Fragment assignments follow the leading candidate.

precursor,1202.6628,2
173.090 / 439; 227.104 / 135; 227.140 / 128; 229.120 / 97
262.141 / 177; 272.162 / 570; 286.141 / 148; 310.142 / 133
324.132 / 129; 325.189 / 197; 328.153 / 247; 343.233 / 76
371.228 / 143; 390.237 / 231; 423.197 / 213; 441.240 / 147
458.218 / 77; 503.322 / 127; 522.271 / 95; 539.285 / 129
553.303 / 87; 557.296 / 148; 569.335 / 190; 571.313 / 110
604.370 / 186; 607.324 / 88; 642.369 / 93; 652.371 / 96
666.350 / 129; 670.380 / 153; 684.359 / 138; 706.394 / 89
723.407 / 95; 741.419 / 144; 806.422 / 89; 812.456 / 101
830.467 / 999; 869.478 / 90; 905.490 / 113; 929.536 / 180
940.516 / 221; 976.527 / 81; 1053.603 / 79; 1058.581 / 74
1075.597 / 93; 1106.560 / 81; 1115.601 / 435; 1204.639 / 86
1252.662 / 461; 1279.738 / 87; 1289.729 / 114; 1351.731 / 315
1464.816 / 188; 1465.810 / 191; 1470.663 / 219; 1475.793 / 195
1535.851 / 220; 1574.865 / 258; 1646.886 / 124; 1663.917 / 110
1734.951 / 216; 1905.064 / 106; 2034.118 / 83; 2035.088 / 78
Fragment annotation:
y2 262.141
y3 390.237
y4 503.322
y5 604.370
y7 830.467
y8 929.536
y9 1058.581
y10 1115.601
y11 1252.662
y12 1351.731
y13 1464.816
y14 1535.851
y15 1663.917
y16 1734.951
y18 1905.064
b3 272.162
b4 371.228
b6 557.296
b7 670.380
b8 741.419
b9 869.478
b10 940.516
b11 1053.603
b13 1289.729
b15 1475.793
b16 1574.865
y7-H2O 812.456
y15-NH3 1646.886
b6-H2O 539.285
b7-H2O 652.371
b8-H2O 723.407
a4 343.233
int. PE 227.104
int. VE 229.120
int. VEG 286.141
int. PET-H2O 310.142
int. HGE 324.132
int. PET 328.153
int. PETL 441.240
int. PETLK 569.335
int. PETLKD 684.359
y13 iso1 1465.810
Possible identities:
1) TAVVEGLAQAIVHGEVPETLKDK: 99%
Calculated monoisotopic mass: 2403.3009 Da
Precursor mass error: +4.2 ppm
Intensity explained: 75%
Taxon: Mycolicibacterium smegmatis
Precursor neutral mass: 2403.311 Da

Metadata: Sample from Mycolicibacterium smegmatis MC2 155. Experimental condition: strain: MC2155; treatment: anti-FLAG co-immunoprecipitation. Digestion was done with trypsin. MS/MS acquired on Q Exactive.